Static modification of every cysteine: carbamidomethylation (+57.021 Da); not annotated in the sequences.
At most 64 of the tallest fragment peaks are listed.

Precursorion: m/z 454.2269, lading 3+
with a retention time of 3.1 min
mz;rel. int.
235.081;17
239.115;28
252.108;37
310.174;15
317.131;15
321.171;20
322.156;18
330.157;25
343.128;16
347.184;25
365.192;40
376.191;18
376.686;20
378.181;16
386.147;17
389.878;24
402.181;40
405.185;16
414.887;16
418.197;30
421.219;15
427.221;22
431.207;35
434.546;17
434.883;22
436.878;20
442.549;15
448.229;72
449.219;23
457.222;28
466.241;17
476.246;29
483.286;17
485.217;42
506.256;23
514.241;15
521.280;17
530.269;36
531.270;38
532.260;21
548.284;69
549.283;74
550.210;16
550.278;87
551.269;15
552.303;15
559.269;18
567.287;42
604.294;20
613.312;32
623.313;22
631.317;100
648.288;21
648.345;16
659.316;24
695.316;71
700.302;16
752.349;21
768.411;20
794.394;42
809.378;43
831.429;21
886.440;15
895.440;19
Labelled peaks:
310.174,y2
548.284,y4
695.316,y5
794.394,y6
895.440,y7
448.229,y7++
252.108,b2
365.192,b3
466.241,b4
567.287,b5
530.269,y4-H2O
631.317,y5-CH4SO
235.081,b2-NH3
347.184,b3-H2O
449.219,b4-NH3
549.283,b5-H2O
648.345,b6-H2O
386.147,int. M(ox)TH
485.217,int. VM(ox)TH
Leading candidate: NHITTVM(ox)THYK (confidence 99%)
Modified residues: oxidation on M7; Formula: C59H93N17O18S; Monoisotopic mass: 1359.6605 Da; Precursor error: -1.2 ppm; Matched intensity: 43%; Backbone bonds with an ion: 7 of 10; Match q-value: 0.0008; From protein: Endo-1,4-beta-xylanase Z (xynZ, P10478); Taxon: Acetivibrio thermocellus; Order not shown by the fragments: N1-H2, T8-H9, Y10-K11

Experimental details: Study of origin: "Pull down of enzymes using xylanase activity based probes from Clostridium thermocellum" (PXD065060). The sample is from Acetivibrio thermocellus DSM 2360. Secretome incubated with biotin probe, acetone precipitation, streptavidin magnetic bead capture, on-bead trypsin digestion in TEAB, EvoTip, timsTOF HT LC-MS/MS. Sample conditions: strain: DSM 2360; material: secretome; medium: MTC medium with cellobiose. Protein digestion was performed with trypsin. Spectra were acquired on timsTOF HT.